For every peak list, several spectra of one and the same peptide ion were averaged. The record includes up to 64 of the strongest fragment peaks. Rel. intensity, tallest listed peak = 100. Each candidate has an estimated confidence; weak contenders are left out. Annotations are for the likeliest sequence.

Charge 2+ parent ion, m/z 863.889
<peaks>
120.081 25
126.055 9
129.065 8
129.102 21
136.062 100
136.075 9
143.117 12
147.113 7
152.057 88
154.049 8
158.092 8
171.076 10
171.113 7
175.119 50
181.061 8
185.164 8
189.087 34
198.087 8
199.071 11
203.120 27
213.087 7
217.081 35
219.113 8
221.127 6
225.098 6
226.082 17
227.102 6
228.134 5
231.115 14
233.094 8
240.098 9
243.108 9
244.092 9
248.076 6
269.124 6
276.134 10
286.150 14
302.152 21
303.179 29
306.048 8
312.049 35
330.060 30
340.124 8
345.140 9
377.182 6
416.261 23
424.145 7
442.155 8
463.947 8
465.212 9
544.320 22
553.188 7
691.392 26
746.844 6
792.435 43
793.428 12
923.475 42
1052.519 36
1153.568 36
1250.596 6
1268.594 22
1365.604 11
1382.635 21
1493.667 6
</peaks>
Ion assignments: 175.119 = y1+ +R | 303.179 = y2+ +Q | 416.261 = y3+ +I | 544.320 = y4+ +Q | 691.392 = y5+ +F | 792.435 = y6+ +T | 923.475 = y7+ +M | 1052.519 = y8+ +E | 1153.568 = y9+ +T | 1268.594 = y10+ +N[Deamidated] | 1382.635 = y11+ +N | 217.081 = b2+ +SE | 345.140 = b3+ +Q | 158.092 = y1-NH3+ | 286.150 = y2-NH3+ | 1365.604 = y11-NH3+ | 1493.667 = y12-NH3+ | 746.844 = y12-H2O++ | 199.071 = b2-H2O+ | 442.155 = b4-NH3+ | 189.087 = a2+ | 233.094 = MT internal | 243.108 = QN internal | 276.134 = FQ internal | 377.182 = TFQ internal | 120.081 = immonium F | 793.428 = y6+ isotope
Putative IDs: {"SEQNN[Deamidated]TEMTFQIQR": "98%"}
Elemental formula: C70H111N21O28S
Intensity explained: 50%
Bond coverage: 12 of 13
Order not fixed by the main ion series: S1-E2

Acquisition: The sample was prepared from Escherichia coli. Spectra were acquired by HCD fragmentation.